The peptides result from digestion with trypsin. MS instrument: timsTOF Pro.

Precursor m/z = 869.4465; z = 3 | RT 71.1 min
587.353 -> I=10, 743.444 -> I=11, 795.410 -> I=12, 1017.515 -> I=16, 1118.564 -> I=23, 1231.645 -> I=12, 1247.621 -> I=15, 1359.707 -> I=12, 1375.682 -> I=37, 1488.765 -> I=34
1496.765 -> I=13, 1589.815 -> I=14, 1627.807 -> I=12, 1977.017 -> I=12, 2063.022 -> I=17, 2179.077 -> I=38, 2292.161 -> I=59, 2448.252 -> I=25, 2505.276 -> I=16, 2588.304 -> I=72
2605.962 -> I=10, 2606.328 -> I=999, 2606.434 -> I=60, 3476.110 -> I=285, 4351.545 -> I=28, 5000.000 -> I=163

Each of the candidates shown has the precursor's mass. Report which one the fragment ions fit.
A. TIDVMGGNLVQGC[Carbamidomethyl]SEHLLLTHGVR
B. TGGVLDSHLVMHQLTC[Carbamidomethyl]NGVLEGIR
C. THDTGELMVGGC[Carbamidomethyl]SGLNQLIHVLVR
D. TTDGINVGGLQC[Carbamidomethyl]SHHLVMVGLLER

Answer B: TGGVLDSHLVMHQLTC[Carbamidomethyl]NGVLEGIR. Matching b and y ions: 1 for A, 18 for B, 1 for C and 2 for D.

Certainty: secure, 99%
Annotation: 2606.328 (precursor), 2292.161 (y20), 2179.077 (y19), 1375.682 (b13), 1488.765 (b14), 2448.252 (y22), 1118.564 (y10), 2505.276 (y23), 1017.515 (y9), 1247.621 (b12), 1589.815 (b15), 1496.765 (y13), 1231.645 (y11), 1977.017 (y17), 795.410 (b15++), 1359.707 (y12), 1627.807 (y14), 743.444 (y7), 587.353 (y5)